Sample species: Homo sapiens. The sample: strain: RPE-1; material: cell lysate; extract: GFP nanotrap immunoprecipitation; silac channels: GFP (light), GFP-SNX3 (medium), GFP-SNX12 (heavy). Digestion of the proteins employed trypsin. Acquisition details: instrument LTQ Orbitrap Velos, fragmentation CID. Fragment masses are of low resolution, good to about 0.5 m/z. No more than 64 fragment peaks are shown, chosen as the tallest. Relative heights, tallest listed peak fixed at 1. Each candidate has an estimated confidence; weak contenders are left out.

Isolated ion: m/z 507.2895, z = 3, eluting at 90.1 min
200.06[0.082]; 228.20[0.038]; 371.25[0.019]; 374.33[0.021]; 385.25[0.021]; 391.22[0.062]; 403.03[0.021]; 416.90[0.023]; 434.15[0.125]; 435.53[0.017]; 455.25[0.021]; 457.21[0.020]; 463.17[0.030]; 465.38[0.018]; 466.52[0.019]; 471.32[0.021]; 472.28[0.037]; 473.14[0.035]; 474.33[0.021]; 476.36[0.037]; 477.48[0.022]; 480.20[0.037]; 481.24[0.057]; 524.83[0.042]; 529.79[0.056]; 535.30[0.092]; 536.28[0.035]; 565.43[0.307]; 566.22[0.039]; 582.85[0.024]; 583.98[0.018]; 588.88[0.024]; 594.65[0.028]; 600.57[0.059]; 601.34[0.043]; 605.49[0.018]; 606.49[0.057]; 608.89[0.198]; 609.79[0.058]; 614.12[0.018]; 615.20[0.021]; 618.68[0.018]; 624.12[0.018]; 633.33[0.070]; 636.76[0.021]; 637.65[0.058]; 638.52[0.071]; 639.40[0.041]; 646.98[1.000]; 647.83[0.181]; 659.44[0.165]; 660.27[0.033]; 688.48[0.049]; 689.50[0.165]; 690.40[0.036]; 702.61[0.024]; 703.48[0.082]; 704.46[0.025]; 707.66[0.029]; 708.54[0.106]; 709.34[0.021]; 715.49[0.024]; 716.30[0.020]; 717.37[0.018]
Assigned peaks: 200.06 is a2 | 228.20 is b2 | 391.22 is b3 | 434.15 is a4 | 476.36 is y4 | 565.43 is y12^2 | 646.98 is y13^2 | 703.48 is y7 or y14^2
Sequences that fit:
#1 NLYAANGIGAVLAHK[Label:13C(6)15N(2)]	90%
Elemental formula: C62[13C]6H110N18[15N]2O19
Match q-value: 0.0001
Measured neutral mass: 1518.847 Da
Order not fixed by the main ion series: N1-L2, A4-V11, L12-K15